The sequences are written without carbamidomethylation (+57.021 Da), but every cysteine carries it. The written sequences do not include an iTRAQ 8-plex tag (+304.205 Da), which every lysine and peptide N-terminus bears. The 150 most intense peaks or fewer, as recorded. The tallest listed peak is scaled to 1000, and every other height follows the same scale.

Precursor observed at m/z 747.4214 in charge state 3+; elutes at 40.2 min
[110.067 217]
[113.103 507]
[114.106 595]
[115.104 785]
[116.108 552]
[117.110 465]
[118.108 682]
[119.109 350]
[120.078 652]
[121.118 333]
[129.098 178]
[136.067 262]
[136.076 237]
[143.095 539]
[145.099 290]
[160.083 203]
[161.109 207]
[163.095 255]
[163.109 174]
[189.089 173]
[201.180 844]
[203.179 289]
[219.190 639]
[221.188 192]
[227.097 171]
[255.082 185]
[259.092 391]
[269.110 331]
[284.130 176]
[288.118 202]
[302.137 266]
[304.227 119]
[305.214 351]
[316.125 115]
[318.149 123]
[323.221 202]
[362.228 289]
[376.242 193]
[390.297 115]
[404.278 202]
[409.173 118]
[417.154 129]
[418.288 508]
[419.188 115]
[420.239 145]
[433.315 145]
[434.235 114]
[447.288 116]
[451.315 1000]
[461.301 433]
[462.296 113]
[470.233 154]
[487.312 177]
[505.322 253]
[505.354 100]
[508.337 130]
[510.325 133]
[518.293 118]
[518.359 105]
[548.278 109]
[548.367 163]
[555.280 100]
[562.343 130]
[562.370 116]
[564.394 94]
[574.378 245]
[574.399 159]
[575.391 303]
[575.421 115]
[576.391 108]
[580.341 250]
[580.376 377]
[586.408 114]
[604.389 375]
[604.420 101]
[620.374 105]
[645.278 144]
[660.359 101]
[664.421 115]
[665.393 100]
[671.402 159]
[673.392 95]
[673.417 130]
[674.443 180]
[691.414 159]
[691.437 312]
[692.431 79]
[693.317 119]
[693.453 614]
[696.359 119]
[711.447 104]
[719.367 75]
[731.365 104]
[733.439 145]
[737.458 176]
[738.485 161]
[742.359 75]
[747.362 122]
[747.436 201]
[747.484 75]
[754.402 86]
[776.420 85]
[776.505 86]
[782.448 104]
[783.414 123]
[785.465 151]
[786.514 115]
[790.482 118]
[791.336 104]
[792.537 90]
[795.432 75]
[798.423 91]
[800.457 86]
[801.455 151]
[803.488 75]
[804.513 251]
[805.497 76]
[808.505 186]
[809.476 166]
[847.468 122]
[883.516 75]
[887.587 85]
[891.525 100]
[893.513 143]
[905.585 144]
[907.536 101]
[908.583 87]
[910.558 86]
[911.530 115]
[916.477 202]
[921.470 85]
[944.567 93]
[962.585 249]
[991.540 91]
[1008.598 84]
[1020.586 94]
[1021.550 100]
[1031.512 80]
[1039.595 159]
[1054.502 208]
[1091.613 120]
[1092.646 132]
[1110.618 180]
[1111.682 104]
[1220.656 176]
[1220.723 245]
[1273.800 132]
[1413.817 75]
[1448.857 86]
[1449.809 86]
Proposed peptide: LSVSLTGEELDVIEK
Confidence: high
Other contenders: none found
Modified residues: only the fixed ones
Monoisotopic mass: 2239.2773 Da
Precursor error: -15.6 ppm
Explained intensity: 30%
Assigned peaks:
451.32 → y1 +K
693.45 → y3 +IE
907.54 → y5 +DV
418.29 → b1 +L
505.32 → b2 +S
604.39 → b3 +V
691.44 → b4 +S
804.51 → b5 +L
962.59 → b7 +TG
1091.61 → b8 +E
1220.66 → b9 +E
562.34 → y2-H2O
487.31 → b2-H2O
673.42 → b4-H2O
786.51 → b5-H2O
944.57 → b7-H2O
390.30 → a1
113.10 → reporter
114.11 → reporter
115.10 → reporter
116.11 → reporter
117.11 → reporter
118.11 → reporter
119.11 → reporter
121.12 → reporter

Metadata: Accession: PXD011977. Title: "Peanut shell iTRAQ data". Organism: Arachis hypogaea. Conditions of this sample: run type: fraction series; material: shell; extract: high-pH reversed-phase peptide fraction; itraq channels: mixed treatment conditions. The proteins were cleaved with trypsin. Measured on TripleTOF 5600.